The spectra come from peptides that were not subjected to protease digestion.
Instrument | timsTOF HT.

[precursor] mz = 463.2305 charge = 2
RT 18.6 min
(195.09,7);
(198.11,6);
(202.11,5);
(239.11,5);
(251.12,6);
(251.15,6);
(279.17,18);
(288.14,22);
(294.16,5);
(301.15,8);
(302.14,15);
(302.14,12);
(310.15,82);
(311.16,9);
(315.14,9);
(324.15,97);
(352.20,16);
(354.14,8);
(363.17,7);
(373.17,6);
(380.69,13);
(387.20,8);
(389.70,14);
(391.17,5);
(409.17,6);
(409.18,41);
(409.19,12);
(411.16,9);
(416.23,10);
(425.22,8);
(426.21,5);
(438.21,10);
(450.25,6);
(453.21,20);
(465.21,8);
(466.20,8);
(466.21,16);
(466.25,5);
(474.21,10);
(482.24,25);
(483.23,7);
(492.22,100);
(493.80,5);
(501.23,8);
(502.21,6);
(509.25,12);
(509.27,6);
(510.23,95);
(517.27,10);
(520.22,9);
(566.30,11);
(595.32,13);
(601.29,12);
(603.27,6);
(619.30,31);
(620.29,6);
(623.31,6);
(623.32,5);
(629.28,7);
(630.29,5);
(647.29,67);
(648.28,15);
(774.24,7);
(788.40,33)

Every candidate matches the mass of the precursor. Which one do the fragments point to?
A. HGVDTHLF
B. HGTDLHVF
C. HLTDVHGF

Final answer: A, HGVDTHLF. Tally of matched b and y ions: 11 for A, 4 for B and 5 for C.

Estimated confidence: firm
Peak annotations:
195.09: b2
279.17: y2
294.16: b3
315.14: b6-H2O^2+
324.15: b6^2+
352.20: int(THL)
354.14: int(DTH)
380.69: b7^2+
391.17: b4-H2O
409.18: b4
416.23: y3
453.21: int(VDTH)
492.22: b5-H2O
510.23: b5
517.27: y4
619.30: a6
629.28: b6-H2O
647.29: b6
788.40: y7